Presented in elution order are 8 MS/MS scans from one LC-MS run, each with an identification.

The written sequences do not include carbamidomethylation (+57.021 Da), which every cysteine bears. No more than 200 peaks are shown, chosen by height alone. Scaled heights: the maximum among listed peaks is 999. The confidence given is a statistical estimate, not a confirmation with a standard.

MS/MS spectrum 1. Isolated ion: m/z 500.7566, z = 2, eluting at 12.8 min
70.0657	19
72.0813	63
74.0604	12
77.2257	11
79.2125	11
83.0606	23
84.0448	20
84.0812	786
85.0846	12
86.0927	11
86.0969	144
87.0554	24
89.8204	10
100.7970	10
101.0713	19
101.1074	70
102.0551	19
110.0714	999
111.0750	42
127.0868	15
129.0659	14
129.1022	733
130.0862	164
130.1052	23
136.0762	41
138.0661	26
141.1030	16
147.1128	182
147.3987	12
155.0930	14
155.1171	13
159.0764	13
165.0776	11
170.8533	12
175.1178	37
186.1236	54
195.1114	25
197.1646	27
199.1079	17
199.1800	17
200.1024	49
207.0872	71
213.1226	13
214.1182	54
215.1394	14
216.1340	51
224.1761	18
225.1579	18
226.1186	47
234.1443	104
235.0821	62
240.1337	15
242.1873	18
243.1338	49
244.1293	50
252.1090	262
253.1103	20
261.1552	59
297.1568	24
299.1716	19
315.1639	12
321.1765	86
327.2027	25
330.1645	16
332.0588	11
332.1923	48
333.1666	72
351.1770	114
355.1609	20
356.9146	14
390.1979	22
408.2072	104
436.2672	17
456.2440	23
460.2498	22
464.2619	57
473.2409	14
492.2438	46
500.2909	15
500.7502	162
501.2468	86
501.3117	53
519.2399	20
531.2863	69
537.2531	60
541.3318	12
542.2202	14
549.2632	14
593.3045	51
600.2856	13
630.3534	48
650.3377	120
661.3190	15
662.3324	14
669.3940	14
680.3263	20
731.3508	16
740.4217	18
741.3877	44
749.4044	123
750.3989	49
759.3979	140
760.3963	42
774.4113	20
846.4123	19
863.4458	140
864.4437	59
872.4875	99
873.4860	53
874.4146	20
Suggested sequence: HNVLESSSK
Confidence: secure
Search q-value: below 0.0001; From protein: Vitellogenin (MEDL_8662, A0A8S3QDI8); Neutral mass: 999.499 Da; Stretches of unproven order: none
Fragment ions:
m/z 72.08: imm(V)
m/z 84.04: imm(E-H2O)
m/z 84.08: imm(K-NH3)
m/z 85.08: imm(K-NH3) M+1
m/z 86.10: imm(L/I)
m/z 87.06: imm(N)
m/z 101.11: imm(K)
m/z 102.06: imm(E)
m/z 110.07: imm(H)
m/z 111.08: imm(H) M+1
m/z 129.10: y1-H2O
m/z 130.09: y1-NH3
m/z 130.11: y1-H2O M+1
m/z 147.11: y1
m/z 186.12: NV-CO internal
m/z 214.12: NV internal
m/z 215.14: LE-CO internal
m/z 216.13: y2-H2O
m/z 234.14: y2
m/z 235.08: b2-NH3
m/z 243.13: LE internal
m/z 252.11: b2
m/z 253.11: b2 M+1
m/z 297.16: b5++
m/z 321.18: y3
m/z 327.20: NVL internal
m/z 330.16: LES internal
m/z 333.17: b3-H2O
m/z 351.18: b3
m/z 390.20: y4-H2O
m/z 408.21: y4
m/z 436.27: a4
m/z 456.24: NVLE internal
m/z 464.26: b4
m/z 492.24: parent-NH3++
m/z 519.24: y5-H2O
m/z 537.25: y5
m/z 593.30: b5
m/z 650.34: y6
m/z 749.40: y7
m/z 846.41: y8-NH3
m/z 863.45: y8
m/z 864.44: y8 M+1
Probably mixed in: KLEVAQANK (2+), giving b2 242.19, y2 261.16, y3 332.19, y4 460.25, y5 531.29, b5 541.33, y6 630.35, b6 669.39, y7 759.40, y8 872.49

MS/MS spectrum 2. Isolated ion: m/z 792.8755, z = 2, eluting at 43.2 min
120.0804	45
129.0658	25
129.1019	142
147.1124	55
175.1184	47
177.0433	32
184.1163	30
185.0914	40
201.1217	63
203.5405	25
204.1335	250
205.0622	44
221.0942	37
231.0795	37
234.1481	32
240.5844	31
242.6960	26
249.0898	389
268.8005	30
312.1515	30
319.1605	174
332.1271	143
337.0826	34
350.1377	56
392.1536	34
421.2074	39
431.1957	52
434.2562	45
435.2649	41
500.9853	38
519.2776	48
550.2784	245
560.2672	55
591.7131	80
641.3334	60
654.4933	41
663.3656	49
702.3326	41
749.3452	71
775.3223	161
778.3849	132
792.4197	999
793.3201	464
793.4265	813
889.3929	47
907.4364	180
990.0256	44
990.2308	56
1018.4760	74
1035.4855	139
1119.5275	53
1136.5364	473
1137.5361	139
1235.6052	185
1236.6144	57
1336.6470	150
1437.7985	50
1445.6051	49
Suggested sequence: M(+15.99)TTVTQEDITSNTK
Confidence: secure
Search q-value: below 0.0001; From protein: Kinesin light chain (MEDL_11661, A0A8S3QPN7); Neutral mass: 1583.736 Da; Stretches of unproven order: M1-T2, T10-T13
Fragment ions:
m/z 129.10: y1-H2O
m/z 147.11: y1
m/z 185.09: b2-CH4SO
m/z 201.12: TV internal
m/z 221.09: a2
m/z 231.08: b2-H2O
m/z 249.09: b2
m/z 332.13: b3-H2O
m/z 350.14: b3
m/z 431.20: b4-H2O
m/z 550.28: y5
m/z 560.27: y10-NH3++
m/z 663.37: y6
m/z 778.38: y7
m/z 907.44: y8
m/z 1018.48: y9-NH3
m/z 1035.49: y9
m/z 1119.53: y10-NH3
m/z 1136.54: y10
m/z 1137.54: y10 M+1
m/z 1235.61: y11
m/z 1236.61: y11 M+1
m/z 1336.65: y12

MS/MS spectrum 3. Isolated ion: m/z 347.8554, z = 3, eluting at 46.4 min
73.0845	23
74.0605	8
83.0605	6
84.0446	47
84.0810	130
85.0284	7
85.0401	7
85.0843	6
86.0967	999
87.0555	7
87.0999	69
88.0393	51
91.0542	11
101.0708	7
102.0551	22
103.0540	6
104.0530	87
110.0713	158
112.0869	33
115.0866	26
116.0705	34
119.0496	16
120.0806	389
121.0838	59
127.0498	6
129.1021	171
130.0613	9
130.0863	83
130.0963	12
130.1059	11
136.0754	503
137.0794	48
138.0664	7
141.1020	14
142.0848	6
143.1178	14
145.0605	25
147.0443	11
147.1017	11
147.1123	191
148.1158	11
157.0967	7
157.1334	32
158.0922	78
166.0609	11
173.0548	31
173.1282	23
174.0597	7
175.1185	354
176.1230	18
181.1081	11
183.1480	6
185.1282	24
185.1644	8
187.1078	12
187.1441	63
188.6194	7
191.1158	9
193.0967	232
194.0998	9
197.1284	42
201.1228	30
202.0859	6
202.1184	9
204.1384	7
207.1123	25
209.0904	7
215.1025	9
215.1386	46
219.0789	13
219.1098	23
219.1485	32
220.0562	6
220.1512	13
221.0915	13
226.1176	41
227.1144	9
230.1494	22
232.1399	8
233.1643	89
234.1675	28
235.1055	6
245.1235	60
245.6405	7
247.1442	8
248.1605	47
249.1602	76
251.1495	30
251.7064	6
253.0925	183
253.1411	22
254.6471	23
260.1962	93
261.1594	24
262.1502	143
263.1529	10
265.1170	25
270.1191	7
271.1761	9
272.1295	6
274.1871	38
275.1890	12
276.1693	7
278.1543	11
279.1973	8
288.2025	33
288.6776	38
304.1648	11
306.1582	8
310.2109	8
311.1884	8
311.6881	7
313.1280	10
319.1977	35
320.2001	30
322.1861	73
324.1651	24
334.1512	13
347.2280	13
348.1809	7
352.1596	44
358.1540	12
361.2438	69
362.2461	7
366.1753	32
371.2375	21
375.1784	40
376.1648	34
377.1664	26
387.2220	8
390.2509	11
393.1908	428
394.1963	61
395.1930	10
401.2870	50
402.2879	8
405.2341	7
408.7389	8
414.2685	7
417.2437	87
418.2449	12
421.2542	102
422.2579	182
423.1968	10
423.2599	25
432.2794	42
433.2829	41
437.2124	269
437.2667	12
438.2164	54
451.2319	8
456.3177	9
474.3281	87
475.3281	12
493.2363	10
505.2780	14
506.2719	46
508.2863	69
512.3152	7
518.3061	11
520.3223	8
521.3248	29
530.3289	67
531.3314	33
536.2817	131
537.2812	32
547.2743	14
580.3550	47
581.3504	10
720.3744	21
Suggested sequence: ALHDVIMSR
Confidence: secure
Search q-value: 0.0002; From protein: RING-type E3 ubiquitin transferase (MEDL_7180, A0A8S3Q8S7); Neutral mass: 1040.544 Da; Stretches of unproven order: A1-L2
Fragment ions:
m/z 86.10: imm(L/I)
m/z 87.10: imm(L/I) M+1
m/z 88.04: imm(D)
m/z 104.05: imm(M)
m/z 110.07: imm(H)
m/z 112.09: imm(R-NH3)
m/z 157.13: a2
m/z 158.09: y1-NH3
m/z 175.12: y1
m/z 176.12: y1 M+1
m/z 185.13: b2
m/z 187.11: DV-CO internal
m/z 215.10: DV internal
m/z 219.08: MS internal
m/z 219.11: b4++
m/z 245.12: y2-NH3
m/z 251.15: LH internal
m/z 253.09: HD internal
m/z 262.15: y2
m/z 263.15: y2 M+1
m/z 322.19: b3
m/z 352.16: HDV internal
m/z 366.18: LHD internal
m/z 375.18: y3-H2O
m/z 376.16: y3-NH3
m/z 393.19: y3
m/z 394.20: y3 M+1
m/z 437.21: b4
m/z 438.22: b4 M+1
m/z 506.27: y4
m/z 508.29: a5
m/z 536.28: b5
m/z 537.28: b5 M+1
m/z 720.37: y6

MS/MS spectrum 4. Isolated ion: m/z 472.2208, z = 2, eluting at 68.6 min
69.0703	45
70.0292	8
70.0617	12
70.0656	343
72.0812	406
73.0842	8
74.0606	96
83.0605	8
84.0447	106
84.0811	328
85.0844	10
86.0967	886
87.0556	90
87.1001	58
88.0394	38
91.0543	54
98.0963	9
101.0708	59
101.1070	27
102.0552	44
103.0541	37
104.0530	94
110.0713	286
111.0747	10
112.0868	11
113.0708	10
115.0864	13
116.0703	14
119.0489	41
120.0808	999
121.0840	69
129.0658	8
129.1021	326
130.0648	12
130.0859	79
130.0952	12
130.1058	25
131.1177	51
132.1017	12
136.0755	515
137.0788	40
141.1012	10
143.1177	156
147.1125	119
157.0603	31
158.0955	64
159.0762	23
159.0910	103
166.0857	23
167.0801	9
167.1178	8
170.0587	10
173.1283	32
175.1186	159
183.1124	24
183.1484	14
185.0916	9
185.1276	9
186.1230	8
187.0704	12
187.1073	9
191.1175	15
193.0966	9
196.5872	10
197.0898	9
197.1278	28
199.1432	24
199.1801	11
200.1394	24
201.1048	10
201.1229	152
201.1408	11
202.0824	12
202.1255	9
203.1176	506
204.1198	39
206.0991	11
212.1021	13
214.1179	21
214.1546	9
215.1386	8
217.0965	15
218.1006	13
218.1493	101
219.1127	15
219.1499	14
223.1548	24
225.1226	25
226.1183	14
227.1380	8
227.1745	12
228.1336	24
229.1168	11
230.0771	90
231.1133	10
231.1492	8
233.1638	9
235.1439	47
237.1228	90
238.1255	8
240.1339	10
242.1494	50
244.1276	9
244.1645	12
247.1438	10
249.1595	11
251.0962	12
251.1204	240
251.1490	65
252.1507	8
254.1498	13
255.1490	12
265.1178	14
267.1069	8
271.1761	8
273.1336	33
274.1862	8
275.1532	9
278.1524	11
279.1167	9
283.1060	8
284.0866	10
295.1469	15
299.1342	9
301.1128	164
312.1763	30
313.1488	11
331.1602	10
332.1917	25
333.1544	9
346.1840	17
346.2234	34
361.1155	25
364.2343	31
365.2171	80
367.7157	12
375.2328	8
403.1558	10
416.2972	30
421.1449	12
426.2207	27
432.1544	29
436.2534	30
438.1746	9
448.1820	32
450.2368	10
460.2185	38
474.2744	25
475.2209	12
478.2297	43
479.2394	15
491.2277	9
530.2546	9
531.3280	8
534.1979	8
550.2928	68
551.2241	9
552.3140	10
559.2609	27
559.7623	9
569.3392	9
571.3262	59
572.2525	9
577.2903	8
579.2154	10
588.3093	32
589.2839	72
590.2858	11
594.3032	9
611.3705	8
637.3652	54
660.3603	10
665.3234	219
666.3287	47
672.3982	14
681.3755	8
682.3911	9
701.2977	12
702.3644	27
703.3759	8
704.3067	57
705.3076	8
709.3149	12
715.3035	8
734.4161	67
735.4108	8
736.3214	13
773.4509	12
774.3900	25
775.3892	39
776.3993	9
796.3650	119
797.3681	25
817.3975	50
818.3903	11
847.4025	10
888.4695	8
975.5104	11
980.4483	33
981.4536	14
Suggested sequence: FMDNAFAK
Confidence: secure
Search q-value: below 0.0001; From protein: Gamma-soluble NSF attachment protein (MEDL_6358, A0A8S3QAW8); Neutral mass: 942.427 Da; Stretches of unproven order: none
Fragment ions:
m/z 84.08: imm(K-NH3)
m/z 85.08: imm(K-NH3) M+1
m/z 87.06: imm(N)
m/z 88.04: imm(D)
m/z 101.11: imm(K)
m/z 104.05: imm(M)
m/z 120.08: imm(F)
m/z 121.08: imm(F) M+1
m/z 129.10: y1-H2O
m/z 130.09: y1-NH3
m/z 147.11: y1
m/z 200.14: y2-H2O
m/z 201.12: y2-NH3
m/z 202.13: y2-NH3 M+1
m/z 218.15: y2
m/z 251.12: a2
m/z 279.12: b2
m/z 301.11: DNA internal
m/z 333.15: NAF internal
m/z 361.12: MDN internal
m/z 365.22: y3
m/z 432.15: MDNA internal
m/z 436.25: y4
m/z 448.18: DNAF internal
m/z 550.29: y5
m/z 551.22: a5
m/z 579.22: b5
m/z 665.32: y6
m/z 666.33: y6 M+1
m/z 796.37: y7
m/z 797.37: y7 M+1

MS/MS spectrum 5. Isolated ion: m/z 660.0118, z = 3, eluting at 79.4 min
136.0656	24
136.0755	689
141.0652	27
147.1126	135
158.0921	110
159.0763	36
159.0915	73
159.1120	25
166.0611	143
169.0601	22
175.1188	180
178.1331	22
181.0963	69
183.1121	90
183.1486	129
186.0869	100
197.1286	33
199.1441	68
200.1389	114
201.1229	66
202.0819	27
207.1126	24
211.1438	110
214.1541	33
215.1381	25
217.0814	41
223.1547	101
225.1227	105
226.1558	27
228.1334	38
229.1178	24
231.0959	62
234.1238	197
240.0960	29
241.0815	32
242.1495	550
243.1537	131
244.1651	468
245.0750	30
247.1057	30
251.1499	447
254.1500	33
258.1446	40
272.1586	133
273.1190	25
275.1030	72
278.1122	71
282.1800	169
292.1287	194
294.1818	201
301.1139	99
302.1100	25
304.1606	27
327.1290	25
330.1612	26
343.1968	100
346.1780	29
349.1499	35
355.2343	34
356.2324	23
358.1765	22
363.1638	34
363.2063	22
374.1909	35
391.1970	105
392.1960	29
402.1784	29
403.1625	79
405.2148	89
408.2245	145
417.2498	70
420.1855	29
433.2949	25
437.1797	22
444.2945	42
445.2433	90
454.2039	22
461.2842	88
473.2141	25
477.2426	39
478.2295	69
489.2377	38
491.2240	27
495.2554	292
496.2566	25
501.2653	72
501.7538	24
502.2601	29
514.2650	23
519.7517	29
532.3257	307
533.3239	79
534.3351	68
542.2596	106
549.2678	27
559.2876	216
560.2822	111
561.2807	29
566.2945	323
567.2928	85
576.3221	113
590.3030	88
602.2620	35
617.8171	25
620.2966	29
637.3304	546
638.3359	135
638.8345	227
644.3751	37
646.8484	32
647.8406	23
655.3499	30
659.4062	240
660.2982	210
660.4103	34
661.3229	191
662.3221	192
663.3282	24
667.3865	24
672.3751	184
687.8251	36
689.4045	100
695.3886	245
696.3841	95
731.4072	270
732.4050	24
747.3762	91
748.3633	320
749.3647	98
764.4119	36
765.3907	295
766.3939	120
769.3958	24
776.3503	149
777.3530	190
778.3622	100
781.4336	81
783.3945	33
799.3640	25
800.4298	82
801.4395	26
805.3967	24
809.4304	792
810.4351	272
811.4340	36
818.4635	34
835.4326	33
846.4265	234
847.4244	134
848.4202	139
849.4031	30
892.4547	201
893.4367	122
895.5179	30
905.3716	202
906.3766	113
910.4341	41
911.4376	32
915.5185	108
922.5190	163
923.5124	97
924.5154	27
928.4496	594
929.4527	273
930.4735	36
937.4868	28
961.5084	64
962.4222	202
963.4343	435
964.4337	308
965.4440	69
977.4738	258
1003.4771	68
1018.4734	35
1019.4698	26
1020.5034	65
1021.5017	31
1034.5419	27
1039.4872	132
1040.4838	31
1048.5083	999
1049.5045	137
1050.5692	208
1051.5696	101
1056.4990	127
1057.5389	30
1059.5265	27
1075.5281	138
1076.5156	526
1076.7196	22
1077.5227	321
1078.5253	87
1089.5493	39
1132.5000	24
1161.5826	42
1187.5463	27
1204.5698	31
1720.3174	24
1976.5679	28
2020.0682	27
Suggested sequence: IHPLAYNLQYQAASNFK
Confidence: secure
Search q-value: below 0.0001; Neutral mass: 1977.014 Da; Stretches of unproven order: I1-H2, P3-L4
Fragment ions:
m/z 136.08: imm(Y)
m/z 147.11: y1
m/z 223.15: a2
m/z 251.15: b2
m/z 273.12: ASN internal
m/z 282.18: PLA internal
m/z 294.18: y2
m/z 349.15: AYN internal
m/z 363.16: YQA internal
m/z 374.19: y7-H2O++
m/z 391.20: y3-NH3
m/z 405.21: b7++
m/z 408.22: y3
m/z 420.19: QYQ internal
m/z 433.29: a4
m/z 445.24: PLAY internal
m/z 461.28: b4
m/z 477.24: y4-H2O
m/z 478.23: y4-NH3
m/z 491.22: QYQA internal
m/z 495.26: y4
m/z 496.26: y4 M+1
m/z 519.75: y9-H2O++
m/z 532.33: b5
m/z 533.32: b5 M+1
m/z 549.27: y5-NH3
m/z 559.29: PLAYN internal
m/z 566.29: y5
m/z 567.29: y5 M+1
m/z 620.30: y6-NH3
m/z 637.33: y6
m/z 638.34: y6 M+1
m/z 672.38: PLAYNL internal
m/z 695.39: b6
m/z 747.38: y7-H2O
m/z 748.36: y7-NH3
m/z 749.36: y7-NH3 M+1
m/z 765.39: y7
m/z 766.39: y7 M+1
m/z 781.43: a7
m/z 809.43: b7
m/z 810.44: b7 M+1
m/z 811.43: b7 M+2
m/z 910.43: y8-H2O
m/z 911.44: y8-H2O M+1
m/z 922.52: b8
m/z 928.45: y8
m/z 929.45: y8 M+1
m/z 1039.49: y9-NH3
m/z 1040.48: y9-NH3 M+1
m/z 1050.57: b9
m/z 1051.57: b9 M+1
m/z 1056.50: y9
Probably mixed in: LQLWDTAGQER (2+), giving y1 175.12, b2 242.15, y2 304.16, b3 355.23, y4 489.24, y5 560.28, y6 661.32, y7 776.35

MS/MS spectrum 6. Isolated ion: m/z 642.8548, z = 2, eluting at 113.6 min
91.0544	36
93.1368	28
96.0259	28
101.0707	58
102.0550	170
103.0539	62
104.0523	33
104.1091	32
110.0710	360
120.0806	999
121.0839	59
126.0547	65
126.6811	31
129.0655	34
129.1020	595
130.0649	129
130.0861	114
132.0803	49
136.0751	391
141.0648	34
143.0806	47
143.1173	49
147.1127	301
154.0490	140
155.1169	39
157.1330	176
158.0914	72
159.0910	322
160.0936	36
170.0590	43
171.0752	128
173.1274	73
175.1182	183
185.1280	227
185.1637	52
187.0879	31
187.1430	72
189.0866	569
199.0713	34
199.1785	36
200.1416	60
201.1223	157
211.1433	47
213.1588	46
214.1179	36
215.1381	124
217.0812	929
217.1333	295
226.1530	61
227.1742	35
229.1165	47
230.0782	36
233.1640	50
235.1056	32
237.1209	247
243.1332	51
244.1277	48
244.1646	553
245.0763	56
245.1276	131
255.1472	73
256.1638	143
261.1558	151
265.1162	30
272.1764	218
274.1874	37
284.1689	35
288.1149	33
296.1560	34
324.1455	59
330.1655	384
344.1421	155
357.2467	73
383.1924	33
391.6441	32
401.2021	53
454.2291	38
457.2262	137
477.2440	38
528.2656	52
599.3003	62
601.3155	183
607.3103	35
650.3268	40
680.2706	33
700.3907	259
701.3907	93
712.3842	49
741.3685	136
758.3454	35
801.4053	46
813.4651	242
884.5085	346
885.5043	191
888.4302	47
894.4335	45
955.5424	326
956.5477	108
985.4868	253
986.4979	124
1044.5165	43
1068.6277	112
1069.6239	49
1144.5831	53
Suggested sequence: SELAALVEDLPK
Confidence: secure
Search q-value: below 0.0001; Neutral mass: 1283.695 Da; Stretches of unproven order: S1-E2, E8-D9
Fragment ions:
m/z 102.06: imm(E)
m/z 129.10: y1-H2O
m/z 130.09: y1-NH3
m/z 147.11: y1
m/z 189.09: a2
m/z 199.07: b2-H2O
m/z 217.08: b2
m/z 226.15: y2-H2O
m/z 244.16: y2
m/z 256.16: LAA internal
m/z 330.17: b3
m/z 344.14: VED internal
m/z 357.25: y3
m/z 383.19: b4-H2O
m/z 401.20: b4
m/z 454.23: b5-H2O
m/z 457.23: LVED internal
m/z 601.32: y5
m/z 700.39: y6
m/z 701.39: y6 M+1
m/z 813.47: y7
m/z 884.51: y8
m/z 885.50: y8 M+1
m/z 955.54: y9
m/z 956.55: y9 M+1
m/z 1068.63: y10
m/z 1069.62: y10 M+1

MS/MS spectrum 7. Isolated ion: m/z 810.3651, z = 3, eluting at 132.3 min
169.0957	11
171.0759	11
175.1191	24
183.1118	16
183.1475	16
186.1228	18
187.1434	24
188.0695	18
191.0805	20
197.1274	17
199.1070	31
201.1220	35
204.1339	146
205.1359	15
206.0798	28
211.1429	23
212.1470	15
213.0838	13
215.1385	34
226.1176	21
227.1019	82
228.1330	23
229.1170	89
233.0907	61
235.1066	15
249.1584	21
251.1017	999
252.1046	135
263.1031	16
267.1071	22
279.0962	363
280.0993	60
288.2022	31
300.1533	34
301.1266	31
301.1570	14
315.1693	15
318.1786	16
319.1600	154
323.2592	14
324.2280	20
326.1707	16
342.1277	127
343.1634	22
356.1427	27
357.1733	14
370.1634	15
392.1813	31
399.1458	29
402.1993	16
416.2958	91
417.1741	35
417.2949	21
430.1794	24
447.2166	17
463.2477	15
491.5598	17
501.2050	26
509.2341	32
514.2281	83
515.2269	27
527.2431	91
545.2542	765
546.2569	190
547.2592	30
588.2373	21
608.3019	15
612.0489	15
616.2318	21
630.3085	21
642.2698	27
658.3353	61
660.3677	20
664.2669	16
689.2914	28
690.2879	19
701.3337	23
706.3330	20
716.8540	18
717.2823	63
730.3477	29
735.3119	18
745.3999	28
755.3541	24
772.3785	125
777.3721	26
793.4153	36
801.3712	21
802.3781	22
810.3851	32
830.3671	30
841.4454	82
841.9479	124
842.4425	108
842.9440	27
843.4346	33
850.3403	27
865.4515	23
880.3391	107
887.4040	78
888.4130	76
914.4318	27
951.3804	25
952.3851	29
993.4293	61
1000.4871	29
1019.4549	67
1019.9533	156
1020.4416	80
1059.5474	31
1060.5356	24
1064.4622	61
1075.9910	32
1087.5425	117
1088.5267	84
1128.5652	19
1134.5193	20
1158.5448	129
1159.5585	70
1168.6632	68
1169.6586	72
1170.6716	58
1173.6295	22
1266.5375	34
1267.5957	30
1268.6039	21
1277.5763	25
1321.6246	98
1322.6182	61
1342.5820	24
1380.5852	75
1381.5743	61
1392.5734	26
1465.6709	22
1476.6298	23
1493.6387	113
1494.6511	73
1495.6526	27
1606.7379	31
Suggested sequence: DYLTDFSEHYASLDNLPEDGK
Confidence: secure
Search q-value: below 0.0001; From protein: PURA (MEDL_16308, A0A8S3QYB1); Neutral mass: 2428.073 Da; Stretches of unproven order: D1-Y2, T4-H9, P17-E18, G20-K21
Fragment ions:
m/z 183.11: SL-H2O internal
m/z 183.15: LP-CO internal
m/z 186.12: y2-H2O
m/z 187.14: LT-CO internal
m/z 197.13: LT-H2O internal
m/z 199.11: PE-CO internal
m/z 201.12: SL internal
m/z 204.13: y2
m/z 205.14: y2 M+1
m/z 211.14: LP internal
m/z 215.14: LT internal
m/z 227.10: PE internal
m/z 228.13: NL internal
m/z 229.12: LD internal
m/z 235.11: FS internal
m/z 251.10: a2
m/z 252.10: a2 M+1
m/z 263.10: DF internal
m/z 267.11: EH internal
m/z 279.10: b2
m/z 280.10: b2 M+1
m/z 301.13: HY internal
m/z 319.16: y3
m/z 342.13: PED internal
m/z 392.18: b3
m/z 501.21: FSEH internal
m/z 527.24: y5-H2O
m/z 545.25: y5
m/z 546.26: y5 M+1
m/z 547.26: y5 M+2
m/z 658.34: y6
m/z 755.35: y7-NH3
m/z 772.38: y7
m/z 887.40: y8
m/z 888.41: y8 M+1
m/z 1000.49: y9
m/z 1019.45: y18++
m/z 1019.95: y18++ M+1
m/z 1075.99: y19++
m/z 1087.54: y10
m/z 1158.54: y11
m/z 1321.62: y12
m/z 1322.62: y12 M+1

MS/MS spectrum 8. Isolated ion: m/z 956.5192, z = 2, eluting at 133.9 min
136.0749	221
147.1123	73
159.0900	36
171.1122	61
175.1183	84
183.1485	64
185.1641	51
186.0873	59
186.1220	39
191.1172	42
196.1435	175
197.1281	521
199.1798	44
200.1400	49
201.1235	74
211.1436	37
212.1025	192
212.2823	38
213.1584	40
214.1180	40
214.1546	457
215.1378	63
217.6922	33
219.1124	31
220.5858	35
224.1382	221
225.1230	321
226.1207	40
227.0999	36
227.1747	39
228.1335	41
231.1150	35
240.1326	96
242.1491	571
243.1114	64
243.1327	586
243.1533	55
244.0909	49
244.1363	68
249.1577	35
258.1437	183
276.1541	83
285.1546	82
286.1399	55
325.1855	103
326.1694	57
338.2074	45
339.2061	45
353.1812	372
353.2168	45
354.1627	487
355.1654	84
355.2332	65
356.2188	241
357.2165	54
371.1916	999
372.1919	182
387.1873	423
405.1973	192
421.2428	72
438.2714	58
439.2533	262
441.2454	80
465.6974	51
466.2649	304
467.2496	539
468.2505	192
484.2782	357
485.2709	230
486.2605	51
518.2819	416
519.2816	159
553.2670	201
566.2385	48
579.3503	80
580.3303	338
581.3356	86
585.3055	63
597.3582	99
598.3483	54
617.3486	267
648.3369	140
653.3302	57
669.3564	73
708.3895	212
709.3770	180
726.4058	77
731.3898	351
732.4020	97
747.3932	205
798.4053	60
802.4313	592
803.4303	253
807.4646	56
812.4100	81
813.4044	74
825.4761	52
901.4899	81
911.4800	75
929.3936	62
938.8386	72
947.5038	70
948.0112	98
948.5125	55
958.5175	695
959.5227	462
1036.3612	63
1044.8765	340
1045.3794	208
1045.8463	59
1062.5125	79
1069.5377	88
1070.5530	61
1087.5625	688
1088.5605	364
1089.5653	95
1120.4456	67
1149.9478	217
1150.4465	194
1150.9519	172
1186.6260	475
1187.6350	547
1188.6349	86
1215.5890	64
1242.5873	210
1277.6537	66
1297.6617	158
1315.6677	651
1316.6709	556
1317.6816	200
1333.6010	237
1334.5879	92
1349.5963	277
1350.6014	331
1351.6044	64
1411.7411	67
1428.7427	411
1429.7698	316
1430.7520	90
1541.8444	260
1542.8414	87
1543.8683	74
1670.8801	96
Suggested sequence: QLELLEVEGVANVIEEK
Confidence: secure
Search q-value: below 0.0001; From protein: NDRG1 (MEDL_17547, A0A8S3R4N5); Neutral mass: 1911.024 Da; Stretches of unproven order: Q1-L2
Fragment ions:
m/z 147.11: y1
m/z 171.11: VA internal
m/z 185.16: VI-CO internal
m/z 186.09: AN internal
m/z 186.12: NV-CO internal
m/z 199.18: LL-CO internal
m/z 213.16: VI internal
m/z 214.12: NV internal
m/z 214.15: a2
m/z 215.14: LE-CO internal
m/z 224.14: b2-H2O
m/z 225.12: b2-NH3
m/z 227.17: LL internal
m/z 228.13: GVA internal
m/z 242.15: b2
m/z 243.13: LE internal
m/z 243.15: b2 M+1
m/z 244.14: LE internal M+1
m/z 258.14: y2-H2O
m/z 276.15: y2
m/z 285.15: VAN internal
m/z 286.14: VEG internal
m/z 338.21: LEL-H2O internal
m/z 353.18: b3-H2O
m/z 354.16: b3-NH3
m/z 355.17: b3-NH3 M+1
m/z 356.22: LEL internal
m/z 371.19: b3
m/z 372.19: b3 M+1
m/z 387.19: y3-H2O
m/z 405.20: y3
m/z 466.26: b4-H2O
m/z 467.25: b4-NH3
m/z 468.25: b4-NH3 M+1
m/z 484.28: b4
m/z 518.28: y4
m/z 519.28: y4 M+1
m/z 579.35: b5-H2O
m/z 580.33: b5-NH3
m/z 581.34: b5-NH3 M+1
m/z 585.31: y11-NH3++
m/z 597.36: b5
m/z 617.35: y5
m/z 708.39: b6-H2O
m/z 709.38: b6-NH3
m/z 726.41: b6
m/z 731.39: y6
m/z 802.43: y7
m/z 803.43: y7 M+1
m/z 807.46: b7-H2O
m/z 825.48: b7
m/z 901.49: y8
m/z 947.50: parent-H2O++
m/z 948.01: parent-NH3++
m/z 948.51: parent-NH3++ M+1
m/z 958.52: y9
m/z 959.52: y9 M+1
m/z 1069.54: y10-H2O
m/z 1087.56: y10
m/z 1088.56: y10 M+1
m/z 1089.57: y10 M+2
m/z 1186.63: y11
m/z 1187.64: y11 M+1
m/z 1188.63: y11 M+2
m/z 1297.66: y12-H2O
m/z 1315.67: y12
m/z 1316.67: y12 M+1
m/z 1317.68: y12 M+2
m/z 1411.74: y13-NH3
m/z 1428.74: y13
m/z 1541.84: y14
m/z 1542.84: y14 M+1
m/z 1670.88: y15

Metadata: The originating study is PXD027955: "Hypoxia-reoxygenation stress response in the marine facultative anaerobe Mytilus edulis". organism=Mytilus edulis. The study tests how isolated mitochondria of the blue mussel respond to acute hypoxia-reoxygenation stress (10 min anoxia then 15 min reoxygenation) compared with normoxic controls. Enriched mitochondrial phosphoproteins were analysed by label-free LC-MS/MS in five biological replicates per condition. Sample conditions: material: digestive gland mitochondria; extract: phosphoprotein enrichment; treatment: hypoxia-reoxygenation (10 min anoxia, 15 min reoxygenation). Proteolysis was carried out with trypsin. Measured on Q Exactive.